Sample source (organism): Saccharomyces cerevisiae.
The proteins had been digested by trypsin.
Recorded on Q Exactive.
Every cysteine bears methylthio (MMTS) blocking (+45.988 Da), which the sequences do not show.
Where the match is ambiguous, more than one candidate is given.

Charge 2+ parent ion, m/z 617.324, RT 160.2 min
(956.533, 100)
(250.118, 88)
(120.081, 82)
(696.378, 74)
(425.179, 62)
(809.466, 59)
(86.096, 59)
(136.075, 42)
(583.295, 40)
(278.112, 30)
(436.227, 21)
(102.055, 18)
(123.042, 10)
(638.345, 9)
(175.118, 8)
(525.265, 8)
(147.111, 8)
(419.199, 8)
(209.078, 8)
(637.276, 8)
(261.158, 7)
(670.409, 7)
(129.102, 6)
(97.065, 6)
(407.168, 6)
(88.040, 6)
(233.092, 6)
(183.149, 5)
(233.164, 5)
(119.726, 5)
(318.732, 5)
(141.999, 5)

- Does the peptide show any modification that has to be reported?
  Modifications to report: none.

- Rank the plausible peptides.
  NYFILFGGFR 0.99

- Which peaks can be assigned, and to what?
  [(175.118, "y1"), (436.227, "y4"), (583.295, "y5"), (696.378, "y6"), (809.466, "y7"), (956.533, "y8"), (278.112, "b2"), (425.179, "b3"), (419.199, "y4-NH3"), (407.168, "b3-H2O"), (250.118, "a2"), (233.164, "internal FI-CO"), (261.158, "internal FI"), (86.096, "immonium L/I"), (120.081, "immonium F"), (136.075, "immonium Y")]